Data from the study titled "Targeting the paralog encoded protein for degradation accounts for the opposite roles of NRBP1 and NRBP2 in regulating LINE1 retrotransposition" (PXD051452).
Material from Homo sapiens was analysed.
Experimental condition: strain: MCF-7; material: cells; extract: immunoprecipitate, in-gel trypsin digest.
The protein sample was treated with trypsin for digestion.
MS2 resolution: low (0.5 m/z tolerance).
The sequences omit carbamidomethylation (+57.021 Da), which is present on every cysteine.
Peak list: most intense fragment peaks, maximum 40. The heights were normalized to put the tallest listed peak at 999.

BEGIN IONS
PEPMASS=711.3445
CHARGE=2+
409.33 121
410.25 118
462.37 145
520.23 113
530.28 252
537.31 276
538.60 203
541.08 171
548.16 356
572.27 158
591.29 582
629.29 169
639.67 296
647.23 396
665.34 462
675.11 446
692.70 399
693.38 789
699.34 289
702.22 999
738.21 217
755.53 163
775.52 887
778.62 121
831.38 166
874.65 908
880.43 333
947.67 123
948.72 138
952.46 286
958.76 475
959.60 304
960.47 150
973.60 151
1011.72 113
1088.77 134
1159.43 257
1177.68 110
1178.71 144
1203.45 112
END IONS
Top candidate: M[+15.9949]ADDVVAIESEVK (99%)
Modifications: oxidation on M1
Theoretical neutral mass: 1420.6756 Da
Precursor error: -0.8 ppm
Intensity explained: 44%
Bond coverage: 5 of 12
Protein: Nesprin-2 (SYNE2, Q8WXH0)
Residues: 3888-3900
Order taken from the database: M1-D4, A7-I8, S10-K13
Assigned peaks:
y4	462.37
a5	520.23
b5-H2O	530.28
b5	548.16
y5	591.29
b6-H2O	629.29
b6	647.23
precursor-H2O^2+	702.22
y7	775.52
b8	831.38
y8	874.65
b9	960.47
y9	973.60